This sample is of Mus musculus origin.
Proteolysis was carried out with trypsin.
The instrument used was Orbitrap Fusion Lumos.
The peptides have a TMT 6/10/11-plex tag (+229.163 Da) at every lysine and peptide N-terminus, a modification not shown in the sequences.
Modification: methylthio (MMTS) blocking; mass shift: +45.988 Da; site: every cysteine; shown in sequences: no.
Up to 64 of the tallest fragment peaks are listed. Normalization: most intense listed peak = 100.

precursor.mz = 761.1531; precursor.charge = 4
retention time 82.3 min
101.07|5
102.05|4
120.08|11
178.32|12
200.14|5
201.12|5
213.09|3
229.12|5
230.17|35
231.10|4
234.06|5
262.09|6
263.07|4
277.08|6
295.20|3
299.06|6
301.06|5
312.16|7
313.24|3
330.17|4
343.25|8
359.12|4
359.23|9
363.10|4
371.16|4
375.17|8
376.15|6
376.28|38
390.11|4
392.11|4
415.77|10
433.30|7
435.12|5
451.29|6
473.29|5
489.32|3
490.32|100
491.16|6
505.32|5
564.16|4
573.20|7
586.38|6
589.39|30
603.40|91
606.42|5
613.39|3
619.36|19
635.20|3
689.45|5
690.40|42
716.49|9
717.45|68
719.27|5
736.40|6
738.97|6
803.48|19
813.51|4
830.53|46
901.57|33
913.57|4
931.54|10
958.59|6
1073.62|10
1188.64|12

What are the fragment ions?
101.07 = imm(Q), 102.05 = imm(E), 120.08 = imm(F), 201.12 = int(EV-CO), 213.09 = int(TE-H2O), 229.12 = int(EV), 230.17 = whole tag, 231.10 = int(TE), 262.09 = int(M[+15.9949]N), 263.07 = int(DM[+15.9949]), 277.08 = int(M[+15.9949]E), 343.25 = b1, 359.12 = int(AGDD), 375.17 = int(LM[+15.9949]N), 376.15 = int(M[+15.9949]EV), 376.28 = y1, 392.11 = int(DM[+15.9949]E), 415.77 = y5^2+, 435.12 = int(GDDM[+15.9949]), 473.29 = y2-NH3, 490.32 = b2, 586.38 = y3-NH3, 589.39 = b3, 603.40 = y3, 689.45 = a4, 716.49 = y4, 717.45 = b4, 813.51 = b5-NH3, 830.53 = b5, 901.57 = b6, 913.57 = y6-CH4SO, 958.59 = b7, 1073.62 = b8, 1188.64 = b9

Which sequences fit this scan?
LFVQLAGDDM[+15.9949]EVSATELM[+15.9949]NILNK - very high

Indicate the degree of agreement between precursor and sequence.
The expected m/z is 761.1539, making the error -1.1 ppm.

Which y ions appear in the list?
y1, y3, y4 and y5.

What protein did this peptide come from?
Calpain small subunit 1 (Capns1, O88456), residues 104 to 126.